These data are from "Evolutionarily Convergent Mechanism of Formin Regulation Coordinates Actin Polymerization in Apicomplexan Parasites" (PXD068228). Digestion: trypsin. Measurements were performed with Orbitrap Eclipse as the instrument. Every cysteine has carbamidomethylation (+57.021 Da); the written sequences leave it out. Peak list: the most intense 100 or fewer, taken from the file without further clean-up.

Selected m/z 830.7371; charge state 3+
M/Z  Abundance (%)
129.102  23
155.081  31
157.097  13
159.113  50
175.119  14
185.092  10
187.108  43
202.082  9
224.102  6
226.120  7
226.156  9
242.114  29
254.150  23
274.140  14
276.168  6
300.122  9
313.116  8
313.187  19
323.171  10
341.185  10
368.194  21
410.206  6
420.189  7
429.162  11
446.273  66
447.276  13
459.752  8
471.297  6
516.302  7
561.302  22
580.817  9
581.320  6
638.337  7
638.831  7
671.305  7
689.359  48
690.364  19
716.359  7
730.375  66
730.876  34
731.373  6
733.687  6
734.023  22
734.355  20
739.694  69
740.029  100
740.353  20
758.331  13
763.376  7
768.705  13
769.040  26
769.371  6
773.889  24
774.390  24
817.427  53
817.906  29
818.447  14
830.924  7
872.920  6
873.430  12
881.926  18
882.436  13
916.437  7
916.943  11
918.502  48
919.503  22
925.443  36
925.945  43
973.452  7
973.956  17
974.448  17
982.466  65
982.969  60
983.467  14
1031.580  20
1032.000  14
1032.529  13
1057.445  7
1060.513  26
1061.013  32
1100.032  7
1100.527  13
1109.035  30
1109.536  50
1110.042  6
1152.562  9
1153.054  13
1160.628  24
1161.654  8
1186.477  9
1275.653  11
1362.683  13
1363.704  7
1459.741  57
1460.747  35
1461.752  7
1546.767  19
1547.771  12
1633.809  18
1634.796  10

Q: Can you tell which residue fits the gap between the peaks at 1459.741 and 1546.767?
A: The residue matching the gap of 87.026 is serine (S), residue mass 87.032.

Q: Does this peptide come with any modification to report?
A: None to report.

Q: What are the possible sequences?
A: SVSPGVNSESSPSDELTKQDGLTR [very high]

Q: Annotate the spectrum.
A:
ion	m/z
y21+++ isotope	740.029
y21+++	739.694
y13++	730.375
y4	446.273
y18++	982.466
y18++ isotope	982.969
y13	1459.741
a2	159.113
y21++ isotope	1109.536
y6	689.359
y8	918.502
b2	187.108
y17++ isotope	925.945
y17++	925.443
y13 isotope	1460.747
y13++ isotope	730.876
y20++ isotope	1061.013
internal PG	155.081
y21++	1109.035
internal SPG	242.114
y22+++ isotope	769.040
y20++	1060.513
y14++ isotope	774.390
y14++	773.889
y10	1160.628
internal PGV	254.150
internal GV-CO	129.102
y5	561.302
y8 isotope	919.503
internal PGVN	368.194
y9	1031.580
y6 isotope	690.364
y14	1546.767
y16++	881.926
y15	1633.809
y18-NH3++	973.956
b3	274.140
y19++	1032.000
y18++ 2nd isotope	983.467
y1	175.119
y22+++	768.705
y22++ isotope	1153.054
y21-NH3++	1100.527
internal GV	157.097
y12	1362.683
y16++ isotope	882.436
y4 isotope	447.276
y14 isotope	1547.771
y16-H2O++ isotope	873.430
y17-H2O++ isotope	916.943
y11	1275.653
internal PSDE	429.162
internal SP	185.092
internal VSPG	341.185
internal NS	202.082
y10++	580.817
internal PSD	300.122
y22++	1152.562
y8++	459.752
y13 2nd isotope	1461.752
y17-H2O++	916.437
y21-H2O++	1100.032
y11++	638.337
y18-H2O++	973.452
y9++	516.302
y13++ 2nd isotope	731.373
b5-H2O	410.206
internal SPG-H2O	224.102
y16-H2O++	872.920
y21++ 2nd isotope	1110.042
y10++ isotope	581.320
y22+++ 2nd isotope	769.371
y2	276.168